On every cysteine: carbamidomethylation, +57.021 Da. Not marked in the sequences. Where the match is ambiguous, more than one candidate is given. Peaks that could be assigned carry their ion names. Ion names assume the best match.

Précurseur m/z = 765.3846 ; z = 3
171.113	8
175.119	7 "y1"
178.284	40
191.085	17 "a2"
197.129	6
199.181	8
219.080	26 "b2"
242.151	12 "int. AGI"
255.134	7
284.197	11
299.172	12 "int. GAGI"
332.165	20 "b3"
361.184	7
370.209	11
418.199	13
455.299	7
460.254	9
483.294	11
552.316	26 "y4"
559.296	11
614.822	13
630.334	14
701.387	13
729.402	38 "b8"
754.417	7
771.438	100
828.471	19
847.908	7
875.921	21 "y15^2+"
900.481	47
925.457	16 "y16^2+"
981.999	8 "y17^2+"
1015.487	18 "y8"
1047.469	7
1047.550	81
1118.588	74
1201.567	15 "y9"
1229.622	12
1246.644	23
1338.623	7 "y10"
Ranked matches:
1) SMIIVGAGINHWFNSDTIYR | 0.99
Mods: none
Monoisotopic mass: 2293.1314 Da
Error: +0.3 ppm
Intensity explained: 30%
Cleavages seen: 10 of 19
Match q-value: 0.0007
Neutral mass: 2293.132 Da
Order taken from the database: S1-M2, G6-G8, I9-N10, F13-D16, T17-Y19

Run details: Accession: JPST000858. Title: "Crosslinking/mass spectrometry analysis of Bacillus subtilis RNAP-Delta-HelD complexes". Sample conditions: organism: Bacillus subtilis; material: purified RNA polymerase complex; genotype: RNAP from helD and rpoE (delta) deletion strain; treatment: delta added; extract: unfractionated digest (10%). Digestion protease: trypsin. Instrument for these spectra: Orbitrap Fusion Lumos.